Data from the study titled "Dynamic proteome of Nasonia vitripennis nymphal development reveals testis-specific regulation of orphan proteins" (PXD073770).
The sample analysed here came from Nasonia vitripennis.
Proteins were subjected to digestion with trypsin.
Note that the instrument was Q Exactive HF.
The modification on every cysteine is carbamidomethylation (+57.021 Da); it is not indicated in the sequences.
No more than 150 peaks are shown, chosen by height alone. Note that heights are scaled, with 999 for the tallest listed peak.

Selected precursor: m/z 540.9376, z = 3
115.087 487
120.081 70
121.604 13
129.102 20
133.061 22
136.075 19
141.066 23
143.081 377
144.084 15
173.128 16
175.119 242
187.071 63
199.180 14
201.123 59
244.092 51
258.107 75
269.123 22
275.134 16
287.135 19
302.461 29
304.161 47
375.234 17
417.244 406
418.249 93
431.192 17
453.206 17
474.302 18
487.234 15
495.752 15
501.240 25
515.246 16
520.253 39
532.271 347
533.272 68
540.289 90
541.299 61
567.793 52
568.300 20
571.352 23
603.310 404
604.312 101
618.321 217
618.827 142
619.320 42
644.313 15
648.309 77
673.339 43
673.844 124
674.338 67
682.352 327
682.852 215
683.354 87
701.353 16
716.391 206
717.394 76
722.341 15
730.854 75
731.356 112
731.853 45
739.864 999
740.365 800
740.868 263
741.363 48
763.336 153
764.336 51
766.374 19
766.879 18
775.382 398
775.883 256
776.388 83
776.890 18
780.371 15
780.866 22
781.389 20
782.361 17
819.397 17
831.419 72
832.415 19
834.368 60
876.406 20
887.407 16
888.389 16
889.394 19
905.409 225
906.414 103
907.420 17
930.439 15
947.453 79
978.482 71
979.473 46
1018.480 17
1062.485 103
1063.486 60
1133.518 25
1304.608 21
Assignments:
ion	m/z
a2	115.087
immonium F	120.081
b2	143.081
b2 iso1	144.084
y1	175.119
internal-AD	187.071
internal-DQ	244.092
b3	258.107
y2-NH3	287.135
y2	304.161
y3	417.244
y3 iso1	418.249
b8++	453.206
b9-NH3++	501.240
y4-NH3	515.246
internal-TRFD	520.253
y4	532.271
y4 iso1	533.272
y9++	567.793
y5	603.310
y5 iso1	604.312
y10++	618.321
y10++ iso1	618.827
y11-H2O++	673.339
y11-NH3++	673.844
y11++	682.352
y11++ iso1	682.852
y11++ iso2	683.354
y6	716.391
y6 iso1	717.394
y12-H2O++	730.854
y12-NH3++	731.356
y12-NH3++ iso1	731.853
y12++	739.864
y12++ iso1	740.365
y12++ iso2	740.868
y13-H2O++	766.374
y13-H2O++ iso1	766.879
y13++	775.382
y13++ iso1	775.883
y13++ iso2	776.388
y13++ iso3	776.890
y7	831.419
y7 iso1	832.415
b8-H2O	887.407
b8-NH3	888.389
b8	905.409
b8 iso1	906.414
b8 iso2	907.420
y8	978.482
b9	1018.480
Best hit: AADQTRFDIADLER (99%)
Chemical formula: C68H109N21O25
Calculated mass: 1619.7903 Da
Precursor mass error: +0.4 ppm
Matched intensity: 84%
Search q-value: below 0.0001
Source protein: Tyrosinase copper-binding domain-containing protein (100116823, A0A7M6UVN2)
Organism: Nasonia vitripennis
Neutral mass: 1619.791 Da
Residues the ladder does not order: none